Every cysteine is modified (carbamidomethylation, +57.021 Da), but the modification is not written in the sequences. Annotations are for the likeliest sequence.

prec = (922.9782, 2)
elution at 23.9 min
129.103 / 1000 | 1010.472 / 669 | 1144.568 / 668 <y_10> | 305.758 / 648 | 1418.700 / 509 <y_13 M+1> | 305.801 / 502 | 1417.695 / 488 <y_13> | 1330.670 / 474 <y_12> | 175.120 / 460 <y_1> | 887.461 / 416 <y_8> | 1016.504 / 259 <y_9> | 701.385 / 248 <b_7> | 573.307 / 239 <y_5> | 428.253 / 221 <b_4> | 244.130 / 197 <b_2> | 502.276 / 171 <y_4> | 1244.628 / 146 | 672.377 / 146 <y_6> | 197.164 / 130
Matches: {"KDALSSVQESQVAQQAR": "almost certain, 99%"}
Formula: C75H129N25O29; Error: +1.6 ppm; Intensity explained: 59%; Bonds covered: 10 of 16; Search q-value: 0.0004; Organism: Homo sapiens; Neutral mass: 1843.942 Da

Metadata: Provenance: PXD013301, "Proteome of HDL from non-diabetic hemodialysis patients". Source organism: Homo sapiens. The study characterises the protein composition of HDL particles isolated from plasma of non-diabetic hemodialysis patients and compares it with HDL from healthy potential kidney donors. Label-free quantification identifies HDL proteins that are more or less abundant in hemodialysis patients. Sample conditions: material: HDL from plasma; clinical group: hemodialysis, non-diabetic. Cleavage enzyme: trypsin. Instrument for these spectra: Q Exactive.